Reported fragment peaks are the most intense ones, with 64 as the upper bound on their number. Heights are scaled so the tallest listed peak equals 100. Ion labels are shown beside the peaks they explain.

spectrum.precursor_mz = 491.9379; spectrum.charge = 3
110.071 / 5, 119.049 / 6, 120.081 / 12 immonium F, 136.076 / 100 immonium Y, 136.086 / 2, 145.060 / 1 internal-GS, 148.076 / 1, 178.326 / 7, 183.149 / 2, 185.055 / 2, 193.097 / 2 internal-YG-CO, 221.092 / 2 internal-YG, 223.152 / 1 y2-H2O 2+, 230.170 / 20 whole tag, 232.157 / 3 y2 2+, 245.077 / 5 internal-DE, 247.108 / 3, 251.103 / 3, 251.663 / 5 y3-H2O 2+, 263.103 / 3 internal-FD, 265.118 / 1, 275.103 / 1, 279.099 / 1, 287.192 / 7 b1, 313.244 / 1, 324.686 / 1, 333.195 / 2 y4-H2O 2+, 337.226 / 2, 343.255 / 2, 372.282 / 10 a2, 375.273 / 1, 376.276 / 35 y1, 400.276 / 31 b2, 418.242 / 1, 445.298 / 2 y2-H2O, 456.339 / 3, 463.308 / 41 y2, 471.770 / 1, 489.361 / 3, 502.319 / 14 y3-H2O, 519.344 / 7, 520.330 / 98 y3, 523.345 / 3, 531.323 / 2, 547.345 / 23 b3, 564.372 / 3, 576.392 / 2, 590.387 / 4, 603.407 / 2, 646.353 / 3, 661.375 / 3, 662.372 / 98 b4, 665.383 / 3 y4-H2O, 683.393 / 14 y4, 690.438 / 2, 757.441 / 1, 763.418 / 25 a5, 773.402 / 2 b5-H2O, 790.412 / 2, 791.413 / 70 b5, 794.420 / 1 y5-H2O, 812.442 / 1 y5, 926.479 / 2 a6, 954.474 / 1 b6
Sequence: [TMT6plex]-GLFDEYGSK[TMT6plex] (prob. 0.99)
Modifications: a TMT 6/10/11-plex tag on the N-terminus and a TMT 6/10/11-plex tag on K9 | Formula: C62[13C]8H106N12[15N]2O20 | Precursor mass error: +0.1 ppm | Bonds covered: 8 of 8 | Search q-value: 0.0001 | Observed mass: 1472.792 Da | Residues whose order the peaks leave open: none

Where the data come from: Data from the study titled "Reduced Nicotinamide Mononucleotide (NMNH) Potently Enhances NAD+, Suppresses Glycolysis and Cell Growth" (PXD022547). Source species: Homo sapiens. Proteolysis was carried out with trypsin. The instrument in this experiment was Orbitrap Fusion Lumos; ions were fragmented by HCD.